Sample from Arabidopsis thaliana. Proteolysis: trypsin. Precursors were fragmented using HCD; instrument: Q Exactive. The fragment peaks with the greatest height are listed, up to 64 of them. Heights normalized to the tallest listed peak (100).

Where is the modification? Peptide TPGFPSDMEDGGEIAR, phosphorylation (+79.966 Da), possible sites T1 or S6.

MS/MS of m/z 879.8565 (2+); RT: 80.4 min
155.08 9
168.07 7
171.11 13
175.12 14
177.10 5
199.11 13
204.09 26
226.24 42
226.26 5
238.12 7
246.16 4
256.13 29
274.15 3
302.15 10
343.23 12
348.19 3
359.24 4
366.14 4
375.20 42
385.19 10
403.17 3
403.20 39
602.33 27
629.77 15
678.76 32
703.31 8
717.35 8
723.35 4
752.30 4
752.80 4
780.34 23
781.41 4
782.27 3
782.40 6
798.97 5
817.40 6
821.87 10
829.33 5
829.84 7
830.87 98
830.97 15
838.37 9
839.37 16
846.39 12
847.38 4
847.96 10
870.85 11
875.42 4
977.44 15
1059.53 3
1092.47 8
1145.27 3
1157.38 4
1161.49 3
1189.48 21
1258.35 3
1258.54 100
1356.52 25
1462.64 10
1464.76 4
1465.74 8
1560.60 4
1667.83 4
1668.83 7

S6 fits b3 at 256.13, b4 at 403.20 and y12++ at 678.76; the alternative, T1, fails to. The position is S6, as in TPGFPS(ph)DMEDGGEIAR.

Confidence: near certain
Peak labels: 175.12 is y1, 246.16 is y2, 359.24 is y3, 602.33 is y6, 717.35 is y7, 846.39 is y8, 977.44 is y9, 1092.47 is y10, 1356.52 is y12, 678.76 is y12++, 752.30 is y13++, 1560.60 is y14, 829.33 is y15++, 199.11 is b2, 256.13 is b3, 403.20 is b4, 782.27 is b7, 1157.38 is b10, 1161.49 is y11-H3PO4, 1258.54 is y12-H3PO4, 629.77 is y12-H3PO4++, 703.31 is y13-H3PO4++, 1462.64 is y14-H3PO4, 780.34 is y15-H3PO4++, 238.12 is b3-H2O, 385.19 is b4-H2O, 171.11 is a2, 375.20 is a4, 830.87 is prec-H3PO4++, 870.85 is prec-H2O++, 155.08 is internal PG, 302.15 is internal PGF, 752.80 is y13++ iso1, 829.84 is y15++ iso1